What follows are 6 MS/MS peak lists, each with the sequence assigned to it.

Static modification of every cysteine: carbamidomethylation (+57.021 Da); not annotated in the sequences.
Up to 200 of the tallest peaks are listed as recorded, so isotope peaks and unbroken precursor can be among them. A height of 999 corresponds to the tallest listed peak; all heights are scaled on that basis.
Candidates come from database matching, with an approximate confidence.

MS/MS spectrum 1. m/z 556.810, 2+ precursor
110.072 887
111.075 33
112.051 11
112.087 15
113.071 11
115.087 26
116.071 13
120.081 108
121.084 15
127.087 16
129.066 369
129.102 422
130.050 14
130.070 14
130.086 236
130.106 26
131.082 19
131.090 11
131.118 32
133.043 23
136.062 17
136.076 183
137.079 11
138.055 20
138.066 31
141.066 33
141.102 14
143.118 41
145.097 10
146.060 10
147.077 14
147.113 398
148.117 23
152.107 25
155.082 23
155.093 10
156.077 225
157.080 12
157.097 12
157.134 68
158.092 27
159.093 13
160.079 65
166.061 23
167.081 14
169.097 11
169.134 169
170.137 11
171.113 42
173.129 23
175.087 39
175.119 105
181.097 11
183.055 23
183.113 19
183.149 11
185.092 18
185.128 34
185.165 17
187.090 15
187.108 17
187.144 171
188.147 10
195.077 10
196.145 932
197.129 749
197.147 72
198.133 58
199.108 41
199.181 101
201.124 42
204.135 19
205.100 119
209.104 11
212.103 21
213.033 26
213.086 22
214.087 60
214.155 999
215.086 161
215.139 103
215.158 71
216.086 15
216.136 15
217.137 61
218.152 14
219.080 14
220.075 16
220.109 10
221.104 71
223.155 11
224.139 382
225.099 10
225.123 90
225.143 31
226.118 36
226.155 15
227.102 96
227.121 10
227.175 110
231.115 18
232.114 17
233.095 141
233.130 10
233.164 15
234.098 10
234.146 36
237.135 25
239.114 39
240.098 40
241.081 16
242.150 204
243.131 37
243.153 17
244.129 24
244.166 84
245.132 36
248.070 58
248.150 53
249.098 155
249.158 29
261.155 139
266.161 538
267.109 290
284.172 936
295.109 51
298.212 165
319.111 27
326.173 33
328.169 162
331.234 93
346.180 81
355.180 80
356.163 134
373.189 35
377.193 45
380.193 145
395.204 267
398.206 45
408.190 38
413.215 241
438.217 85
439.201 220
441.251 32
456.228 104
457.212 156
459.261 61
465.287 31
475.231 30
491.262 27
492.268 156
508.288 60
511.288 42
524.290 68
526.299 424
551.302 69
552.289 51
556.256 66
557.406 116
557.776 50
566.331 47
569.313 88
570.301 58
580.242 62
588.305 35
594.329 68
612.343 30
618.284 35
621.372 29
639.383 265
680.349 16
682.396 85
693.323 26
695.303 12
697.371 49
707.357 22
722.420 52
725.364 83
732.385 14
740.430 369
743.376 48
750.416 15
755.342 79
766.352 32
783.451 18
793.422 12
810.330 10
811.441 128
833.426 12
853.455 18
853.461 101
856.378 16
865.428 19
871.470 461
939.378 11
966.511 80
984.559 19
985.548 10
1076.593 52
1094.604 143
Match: QIMTIIEHK [0.99]
Measured neutral mass: 1111.605 Da
Fragment assignments: 214.155 a2 | 284.172 y2 | 110.072 Imm-H | 197.129 int. TI-H2O | 266.161 y2-H2O | 871.470 y7 | 526.299 y4 | 129.102 y1-H2O | 147.113 y1 | 224.139 b2-H2O | 740.430 y6 | 267.109 int. EH | 395.204 y3-H2O | 639.383 y5 | 413.215 y3 | 130.086 y1-NH3 | 242.150 b2 | 187.144 int. TI-CO | 328.169 int. IMT-H2O | 215.086 int. MT-H2O | 457.212 b4-NH3 | 249.098 int. EH-H2O | 380.193 int. IEH | 233.095 int. MT | 356.163 b3-NH3 | 811.441 b7-H2O | 205.100 int. MT-CO | 227.175 int. II | 456.228 b4-H2O | 215.139 int. TI | 853.461 y7-H2O | 199.181 int. II-CO | 225.123 b2-NH3 | 569.313 b5-H2O | 682.396 b6-H2O | 346.180 int. IMT | 966.511 b8 | 355.180 b3-H2O | 215.158 a2 M+1 | 217.137 int. IM-CO | 459.261 int. IMTI | 508.288 y4-H2O | 570.301 b5-NH3 | 198.133 int. TI-H2O M+1 | 722.420 y6-H2O | 239.114 int. EH-CO | 245.132 int. IM | 373.189 b3 | 111.075 Imm-H M+1 | 225.143 b2-H2O M+1 | 621.372 y5-H2O | 148.117 y1 M+1 | 984.559 y8 | 243.153 b2 M+1 | 216.086 int. MT-H2O M+1 | 131.090 y1-NH3 M+1 | 188.147 int. TI-CO M+1 | 234.098 int. MT M+1

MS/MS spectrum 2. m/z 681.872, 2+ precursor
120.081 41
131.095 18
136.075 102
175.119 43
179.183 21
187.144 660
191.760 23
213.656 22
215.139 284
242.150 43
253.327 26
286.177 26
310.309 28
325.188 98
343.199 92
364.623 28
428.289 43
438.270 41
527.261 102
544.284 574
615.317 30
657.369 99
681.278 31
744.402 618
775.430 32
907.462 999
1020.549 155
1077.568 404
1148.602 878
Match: TIAGLYSLPSANR [0.99]
Measured neutral mass: 1361.729 Da
Fragment assignments: 907.462 y8 | 1148.602 y11 | 187.144 a2 | 744.402 y7 | 544.284 y5 | 1077.568 y10 | 215.139 b2 | 1020.549 y9 | 527.261 y5-NH3 | 136.075 Imm-Y | 657.369 y6 | 325.188 b4-H2O | 343.199 b4 | 175.119 y1 | 242.150 int. IAG | 438.270 b5-H2O | 286.177 b3

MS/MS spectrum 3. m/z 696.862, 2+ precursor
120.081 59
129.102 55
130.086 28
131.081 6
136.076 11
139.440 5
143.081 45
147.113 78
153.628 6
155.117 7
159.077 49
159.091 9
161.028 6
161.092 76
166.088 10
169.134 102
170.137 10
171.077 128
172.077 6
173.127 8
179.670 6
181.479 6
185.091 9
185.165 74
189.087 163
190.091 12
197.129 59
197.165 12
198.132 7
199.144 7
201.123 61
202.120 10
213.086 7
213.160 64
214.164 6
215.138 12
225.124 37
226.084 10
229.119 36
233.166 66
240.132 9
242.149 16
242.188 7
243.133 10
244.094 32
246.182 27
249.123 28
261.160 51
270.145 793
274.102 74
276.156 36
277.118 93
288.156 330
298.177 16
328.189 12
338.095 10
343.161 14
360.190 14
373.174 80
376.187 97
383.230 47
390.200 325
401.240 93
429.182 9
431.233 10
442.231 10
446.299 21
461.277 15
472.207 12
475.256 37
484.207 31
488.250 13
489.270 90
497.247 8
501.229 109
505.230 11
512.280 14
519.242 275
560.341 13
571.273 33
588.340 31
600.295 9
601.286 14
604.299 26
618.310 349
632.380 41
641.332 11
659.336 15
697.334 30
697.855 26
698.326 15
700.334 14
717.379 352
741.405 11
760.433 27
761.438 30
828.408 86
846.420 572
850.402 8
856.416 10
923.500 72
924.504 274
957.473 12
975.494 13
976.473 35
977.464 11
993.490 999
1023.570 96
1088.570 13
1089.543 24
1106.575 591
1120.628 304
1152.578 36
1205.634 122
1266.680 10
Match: TGDPVYQWSLVK [0.90]
Measured neutral mass: 1391.709 Da
Fragment assignments: 147.113 y1 | 274.102 b3 | 923.500 y7 | 129.102 y1-H2O | 159.077 b2 | 632.380 y5 | 130.086 y1-NH3 | 760.433 y6 | 246.182 y2 | 446.299 y4 | 136.076 Imm-Y | 159.091 Imm-W | 131.081 a2

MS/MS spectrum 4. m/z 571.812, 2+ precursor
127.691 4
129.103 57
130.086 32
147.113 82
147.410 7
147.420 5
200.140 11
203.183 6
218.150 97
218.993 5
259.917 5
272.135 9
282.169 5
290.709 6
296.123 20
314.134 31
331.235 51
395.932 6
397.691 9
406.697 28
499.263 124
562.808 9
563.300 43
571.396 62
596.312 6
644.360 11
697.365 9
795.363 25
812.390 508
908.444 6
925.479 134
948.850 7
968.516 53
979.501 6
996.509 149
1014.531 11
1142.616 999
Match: RDVGAPTDLAK [0.90]
Measured neutral mass: 1141.609 Da
Fragment assignments: 1142.616 precursor | 812.390 b8 | 996.509 b10 | 925.479 b9 | 499.263 b5 | 218.150 y2 | 147.113 y1 | 129.103 y1-H2O | 968.516 a10 | 331.235 y3 | 563.300 precursor-NH3++ | 130.086 y1-NH3 | 314.134 int. PTD | 406.697 b8++ | 795.363 b8-NH3 | 296.123 int. PTD-H2O | 200.140 y2-H2O | 644.360 y6 | 697.365 b7 | 397.691 b8-H2O++ | 272.135 b2 | 562.808 precursor-H2O++ | 908.444 b9-NH3 | 596.312 b6

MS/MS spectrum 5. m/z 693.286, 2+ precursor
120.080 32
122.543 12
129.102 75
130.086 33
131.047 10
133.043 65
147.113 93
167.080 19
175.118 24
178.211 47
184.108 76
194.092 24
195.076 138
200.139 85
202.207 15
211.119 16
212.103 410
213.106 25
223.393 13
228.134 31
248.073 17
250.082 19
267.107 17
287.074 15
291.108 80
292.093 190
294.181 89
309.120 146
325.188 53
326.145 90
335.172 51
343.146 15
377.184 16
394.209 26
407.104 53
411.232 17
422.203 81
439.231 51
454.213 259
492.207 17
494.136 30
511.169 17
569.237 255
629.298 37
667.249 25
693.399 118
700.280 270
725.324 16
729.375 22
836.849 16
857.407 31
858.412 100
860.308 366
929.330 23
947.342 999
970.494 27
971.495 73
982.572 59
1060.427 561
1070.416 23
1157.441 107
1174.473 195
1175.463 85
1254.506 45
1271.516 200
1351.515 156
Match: NPNLSCMDCFK [0.99]
Measured neutral mass: 1384.557 Da
Fragment assignments: 947.342 y7 | 1060.427 y8 | 212.103 b2 | 860.308 y6 | 700.280 y5 | 454.213 y3 | 569.237 y4 | 1271.516 y10 | 1174.473 y9 | 309.120 b3-NH3 | 195.076 b2-NH3 | 1157.441 y9-NH3 | 147.113 y1 | 326.145 b3 | 294.181 y2 | 200.139 int. NL-CO | 422.203 b4-NH3 | 184.108 a2 | 129.102 y1-H2O | 133.043 Imm-C(cam) | 407.104 int. CMD | 325.188 int. PNL | 439.231 b4 | 1254.506 y10-NH3 | 130.086 y1-NH3 | 120.080 Imm-F | 228.134 int. NL | 494.136 int. SCMD | 213.106 b2 M+1 | 194.092 b2-H2O | 929.330 y7-H2O | 248.073 int. SC

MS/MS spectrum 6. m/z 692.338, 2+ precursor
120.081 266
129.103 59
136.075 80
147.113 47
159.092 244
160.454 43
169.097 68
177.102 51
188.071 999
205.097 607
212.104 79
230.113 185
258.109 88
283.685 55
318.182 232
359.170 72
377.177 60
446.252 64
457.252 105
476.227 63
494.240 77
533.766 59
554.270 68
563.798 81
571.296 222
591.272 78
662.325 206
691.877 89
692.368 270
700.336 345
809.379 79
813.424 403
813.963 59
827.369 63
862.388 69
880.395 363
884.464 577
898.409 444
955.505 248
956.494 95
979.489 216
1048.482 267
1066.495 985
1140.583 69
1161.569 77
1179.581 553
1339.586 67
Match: EAGFPTHSAPAIW [0.99]
Measured neutral mass: 1382.661 Da
Fragment assignments: 1066.495 b11 | 205.097 y1 | 1179.581 b12 | 898.409 b9 | 880.395 b9-H2O | 1048.482 b11-H2O | 120.081 Imm-F | 159.092 Imm-W | 318.182 y2 | 230.113 a3 | 258.109 b3 | 1161.569 b12-H2O | 169.097 int. AP | 827.369 b8

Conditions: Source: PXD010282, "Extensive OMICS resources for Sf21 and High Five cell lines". The study's record names Spodoptera frugiperda and Trichoplusia ni. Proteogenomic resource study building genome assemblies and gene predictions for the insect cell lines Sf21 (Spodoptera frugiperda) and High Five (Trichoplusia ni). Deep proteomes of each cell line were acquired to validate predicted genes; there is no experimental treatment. The digest was prepared with trypsin. Note that fragments of known charge are reported as if singly charged.